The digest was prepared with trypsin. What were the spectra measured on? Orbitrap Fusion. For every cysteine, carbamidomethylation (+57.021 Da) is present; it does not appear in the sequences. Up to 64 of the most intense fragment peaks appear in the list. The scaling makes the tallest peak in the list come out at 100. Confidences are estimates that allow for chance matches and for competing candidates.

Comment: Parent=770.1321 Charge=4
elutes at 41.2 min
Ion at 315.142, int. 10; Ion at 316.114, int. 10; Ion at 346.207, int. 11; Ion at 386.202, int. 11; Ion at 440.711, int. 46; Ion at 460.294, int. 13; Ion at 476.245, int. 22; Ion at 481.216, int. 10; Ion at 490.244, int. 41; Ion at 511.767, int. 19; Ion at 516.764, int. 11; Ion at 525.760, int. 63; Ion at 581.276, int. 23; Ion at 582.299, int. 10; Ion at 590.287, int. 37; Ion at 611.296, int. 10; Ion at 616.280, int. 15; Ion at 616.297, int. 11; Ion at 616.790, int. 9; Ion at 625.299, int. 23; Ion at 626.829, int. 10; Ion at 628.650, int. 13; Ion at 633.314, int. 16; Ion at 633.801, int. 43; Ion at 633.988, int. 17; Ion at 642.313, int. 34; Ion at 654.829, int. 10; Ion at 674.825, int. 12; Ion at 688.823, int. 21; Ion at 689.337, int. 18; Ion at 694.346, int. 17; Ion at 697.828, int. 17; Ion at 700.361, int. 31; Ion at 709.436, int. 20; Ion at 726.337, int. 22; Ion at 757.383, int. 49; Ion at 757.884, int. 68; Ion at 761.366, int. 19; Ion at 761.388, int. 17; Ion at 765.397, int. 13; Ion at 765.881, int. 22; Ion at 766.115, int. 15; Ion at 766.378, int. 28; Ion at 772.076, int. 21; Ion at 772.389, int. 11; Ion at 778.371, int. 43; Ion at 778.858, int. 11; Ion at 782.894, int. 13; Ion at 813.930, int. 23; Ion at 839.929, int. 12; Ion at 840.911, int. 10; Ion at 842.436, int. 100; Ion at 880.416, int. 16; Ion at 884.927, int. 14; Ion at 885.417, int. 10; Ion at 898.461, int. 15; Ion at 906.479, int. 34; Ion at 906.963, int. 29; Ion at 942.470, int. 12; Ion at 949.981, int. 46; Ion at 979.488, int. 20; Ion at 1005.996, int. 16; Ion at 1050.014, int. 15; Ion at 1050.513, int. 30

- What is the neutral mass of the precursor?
  3076.499 Da, where the mass equals 4 times (m/z − 1.00728).

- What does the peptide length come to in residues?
  It contains 28 residues.

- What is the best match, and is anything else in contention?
  1. DAKEHLADVAESQGINFEDDALHIIAQK (near certain, 99%)

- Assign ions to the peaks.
  346.207 [y3] | 709.436 [y6] | 626.829 [y11^2] | 700.361 [y12^2] | 757.383 [y13^2] | 813.930 [y14^2] | 842.436 [y15^2] | 906.479 [y16^2] | 949.981 [y17^2] | 1050.014 [y19^2] | 581.276 [b5] | 694.346 [b6] | 765.397 [b7] | 880.416 [b8] | 440.711 [b8^2] | 979.488 [b9] | 490.244 [b9^2] | 1050.513 [b10] | 525.760 [b10^2] | 590.287 [b11^2] | 633.801 [b12^2] | 697.828 [b13^2] | 726.337 [b14^2] | 782.894 [b15^2] | 1005.996 [y18-NH3^2] | 516.764 [b10-H2O^2] | 625.299 [b12-NH3^2] | 688.823 [b13-H2O^2] | 765.881 [p-NH3^4] | 386.202 [internal SQGI] | 757.884 [y13^2 M+1]

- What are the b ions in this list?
  b5, b6, b7, b8, b9, b10, b11, b12, b13, b14 and b15.

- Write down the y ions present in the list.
  y3, y6, y11, y12, y13, y14, y15, y16, y17 and y19.